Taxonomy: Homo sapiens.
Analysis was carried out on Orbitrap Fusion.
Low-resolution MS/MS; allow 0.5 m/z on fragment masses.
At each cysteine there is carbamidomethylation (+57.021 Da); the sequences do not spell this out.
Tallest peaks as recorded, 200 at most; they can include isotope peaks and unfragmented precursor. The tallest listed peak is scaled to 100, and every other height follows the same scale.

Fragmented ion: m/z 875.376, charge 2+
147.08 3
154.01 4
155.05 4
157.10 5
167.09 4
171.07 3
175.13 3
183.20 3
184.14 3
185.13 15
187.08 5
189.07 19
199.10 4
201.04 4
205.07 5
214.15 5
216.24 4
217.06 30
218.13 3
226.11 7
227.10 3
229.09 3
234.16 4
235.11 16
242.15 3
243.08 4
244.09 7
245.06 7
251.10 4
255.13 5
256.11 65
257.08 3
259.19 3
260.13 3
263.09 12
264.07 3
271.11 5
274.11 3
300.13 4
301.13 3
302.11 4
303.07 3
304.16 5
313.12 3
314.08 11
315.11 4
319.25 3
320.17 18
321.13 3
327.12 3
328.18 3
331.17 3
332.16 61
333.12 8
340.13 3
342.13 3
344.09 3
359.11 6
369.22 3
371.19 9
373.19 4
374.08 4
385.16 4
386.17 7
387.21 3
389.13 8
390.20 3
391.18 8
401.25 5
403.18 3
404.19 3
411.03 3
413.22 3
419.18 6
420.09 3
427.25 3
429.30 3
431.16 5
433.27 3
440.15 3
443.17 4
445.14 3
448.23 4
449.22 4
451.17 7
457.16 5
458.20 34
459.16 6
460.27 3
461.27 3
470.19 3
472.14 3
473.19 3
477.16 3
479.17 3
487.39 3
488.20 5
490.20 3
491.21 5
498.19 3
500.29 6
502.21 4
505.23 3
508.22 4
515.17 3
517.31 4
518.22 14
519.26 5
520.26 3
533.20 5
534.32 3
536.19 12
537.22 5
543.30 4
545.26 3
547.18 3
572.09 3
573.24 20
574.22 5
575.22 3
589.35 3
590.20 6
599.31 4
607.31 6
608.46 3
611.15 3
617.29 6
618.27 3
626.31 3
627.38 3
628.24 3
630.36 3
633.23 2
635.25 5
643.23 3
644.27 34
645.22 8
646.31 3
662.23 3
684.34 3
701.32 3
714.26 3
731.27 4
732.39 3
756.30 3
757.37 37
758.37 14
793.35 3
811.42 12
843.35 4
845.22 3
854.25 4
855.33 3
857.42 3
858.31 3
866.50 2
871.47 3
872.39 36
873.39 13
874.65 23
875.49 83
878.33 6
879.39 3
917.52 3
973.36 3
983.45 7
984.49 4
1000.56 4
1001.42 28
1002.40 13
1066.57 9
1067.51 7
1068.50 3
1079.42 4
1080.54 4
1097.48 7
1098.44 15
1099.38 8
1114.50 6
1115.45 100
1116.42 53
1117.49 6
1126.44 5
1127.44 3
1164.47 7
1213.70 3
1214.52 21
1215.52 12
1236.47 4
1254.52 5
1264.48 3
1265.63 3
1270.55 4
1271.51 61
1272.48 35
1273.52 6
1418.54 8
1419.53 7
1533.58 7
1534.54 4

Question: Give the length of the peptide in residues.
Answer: A total of 16 residues.

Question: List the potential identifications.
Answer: SEDFGVNEDLADSDAR[+10.0083]
How sure: confident, 99%

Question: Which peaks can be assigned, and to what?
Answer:
- 1115.45: y10
- 256.11: y2
- 332.16: b3
- 1271.51: y12
- 1116.42: y10 isotope
- 757.37: y7
- 872.39: y8
- 1272.48: y12 isotope
- 458.20: y4
- 644.27: y6
- 217.06: b2
- 1001.42: y9
- 1214.52: y11
- 573.24: y5
- 189.07: a2
- 1098.44: y10-NH3
- 185.13: y1
- 518.22: b5-H2O
- 758.37: y7 isotope
- 873.39: y8 isotope
- 1002.40: y9 isotope
- 1215.52: y11 isotope
- 536.19: b5
- 314.08: b3-H2O
- 371.19: y3
- 1418.54: y13
- 1099.38: y10-NH3 isotope
- 645.22: y6 isotope
- 1097.48: y10-H2O
- 983.45: y9-H2O
- 1419.53: y13 isotope
- 451.17: a4
- 617.29: b6-H2O
- 878.33: b8
- 459.16: y4 isotope
- 1254.52: y12-NH3
- 635.25: b6
- 519.26: b5-H2O isotope
- 537.22: b5 isotope
- 304.16: a3
- 574.22: y5 isotope
- 199.10: b2-H2O
- 731.27: b7-H2O
- 508.22: a5
- 167.09: y1-H2O
- 440.15: y4-H2O
- 479.17: b4
- 618.27: b6-H2O isotope
- 879.39: b8 isotope

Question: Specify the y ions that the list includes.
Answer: y1, y2, y3, y4, y5, y6, y7, y8, y9, y10, y11, y12 and y13.